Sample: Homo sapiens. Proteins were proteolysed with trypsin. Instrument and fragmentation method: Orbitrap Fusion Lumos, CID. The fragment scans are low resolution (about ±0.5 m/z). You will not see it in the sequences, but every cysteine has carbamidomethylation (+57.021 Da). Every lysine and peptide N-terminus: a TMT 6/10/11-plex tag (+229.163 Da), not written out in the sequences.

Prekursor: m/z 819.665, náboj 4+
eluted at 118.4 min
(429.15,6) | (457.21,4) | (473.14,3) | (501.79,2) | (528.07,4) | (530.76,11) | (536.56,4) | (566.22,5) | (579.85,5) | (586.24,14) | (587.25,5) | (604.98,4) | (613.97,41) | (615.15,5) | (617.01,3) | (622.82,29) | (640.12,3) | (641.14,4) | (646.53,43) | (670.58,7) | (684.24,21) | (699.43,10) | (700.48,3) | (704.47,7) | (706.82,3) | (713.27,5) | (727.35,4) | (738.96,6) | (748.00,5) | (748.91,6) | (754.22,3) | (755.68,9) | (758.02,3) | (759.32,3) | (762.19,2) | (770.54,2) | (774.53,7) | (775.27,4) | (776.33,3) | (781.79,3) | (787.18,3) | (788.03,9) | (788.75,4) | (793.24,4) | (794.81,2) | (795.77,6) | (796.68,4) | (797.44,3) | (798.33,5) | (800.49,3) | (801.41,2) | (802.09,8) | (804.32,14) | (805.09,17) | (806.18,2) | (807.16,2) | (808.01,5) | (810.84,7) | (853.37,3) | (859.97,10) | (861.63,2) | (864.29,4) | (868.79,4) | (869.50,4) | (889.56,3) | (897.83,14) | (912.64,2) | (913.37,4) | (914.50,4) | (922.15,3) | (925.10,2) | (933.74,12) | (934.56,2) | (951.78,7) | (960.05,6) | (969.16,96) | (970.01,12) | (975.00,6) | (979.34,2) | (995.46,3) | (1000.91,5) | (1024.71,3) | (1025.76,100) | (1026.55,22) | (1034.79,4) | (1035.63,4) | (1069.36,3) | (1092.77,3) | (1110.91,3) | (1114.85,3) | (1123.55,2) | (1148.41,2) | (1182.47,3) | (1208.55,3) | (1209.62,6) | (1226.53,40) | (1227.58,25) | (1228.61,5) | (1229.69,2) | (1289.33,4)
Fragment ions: y4 at 586.24, y5 at 699.43, y6 at 798.33, y7 at 913.37, y10 at 1226.53, y10^2+ at 613.97, b10^2+ at 804.32, b12^2+ at 933.74, b13^2+ at 969.16, b14^2+ at 1025.76, y4 13C at 587.25, y5 13C at 700.48, y10 13C at 1227.58
Ranked matches:
1) GTKQEEFESIEEALPDTDVLYM[Oxidation]TR, probability 99%
Mods: oxidation on M22
Formula: C137[13C]8H229N31[15N]2O50S
Theoretical neutral mass: 3274.6321 Da
Bonds covered: 8 of 23
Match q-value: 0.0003
Source protein: Multifunctional protein CAD (CAD, P27708)
Protein positions: 2123-2146
Protein's organism: Homo sapiens